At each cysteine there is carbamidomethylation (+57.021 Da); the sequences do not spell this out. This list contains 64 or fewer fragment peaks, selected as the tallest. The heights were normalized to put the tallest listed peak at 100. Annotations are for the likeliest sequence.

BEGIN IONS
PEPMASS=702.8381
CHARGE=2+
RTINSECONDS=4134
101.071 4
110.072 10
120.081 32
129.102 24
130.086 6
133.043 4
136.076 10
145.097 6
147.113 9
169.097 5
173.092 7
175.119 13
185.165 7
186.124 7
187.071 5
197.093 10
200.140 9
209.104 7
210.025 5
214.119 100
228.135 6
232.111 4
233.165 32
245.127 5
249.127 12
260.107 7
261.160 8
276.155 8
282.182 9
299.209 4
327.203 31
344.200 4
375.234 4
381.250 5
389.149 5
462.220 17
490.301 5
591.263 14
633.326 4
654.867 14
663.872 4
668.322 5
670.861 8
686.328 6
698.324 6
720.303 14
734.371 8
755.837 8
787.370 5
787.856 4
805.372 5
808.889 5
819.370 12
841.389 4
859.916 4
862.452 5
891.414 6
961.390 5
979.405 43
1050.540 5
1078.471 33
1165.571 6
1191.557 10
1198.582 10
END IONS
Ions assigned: 147.113: y1, 276.155: y2, 462.220: y4, 591.263: y5, 720.303: y6, 819.370: y7, 979.405: y8, 1078.471: y9, 1191.557: y10, 214.119: b2, 327.203: b3, 129.102: y1-H2O, 130.086: y1-NH3, 961.390: y8-H2O, 197.093: b2-NH3, 186.124: a2, 299.209: a3, 187.071: internal EG, 200.140: internal NI-CO, 228.135: internal NI, 232.111: internal VC-CO, 260.107: internal VC, 389.149: internal CVE, 133.043: imm C(cam)
Peptide: VNIVCVEEGEEK, 0.99
Monoisotopic mass: 1403.6602 Da
Error: +1.0 ppm
From protein: HP domain-containing protein (DPMN_188841, A0A9D4IBQ5)
Protein positions: 231-242
Neutral mass: 1403.662 Da
Stretches of unproven order: V1-N2, G9-E10

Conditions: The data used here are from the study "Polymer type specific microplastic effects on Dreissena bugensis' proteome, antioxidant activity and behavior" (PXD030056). The sample originates from Dreissena rostriformis bugensis. Experimental condition: material: digestive gland. Digestion was done with trypsin. Measurements were performed with Q Exactive HF-X as the instrument.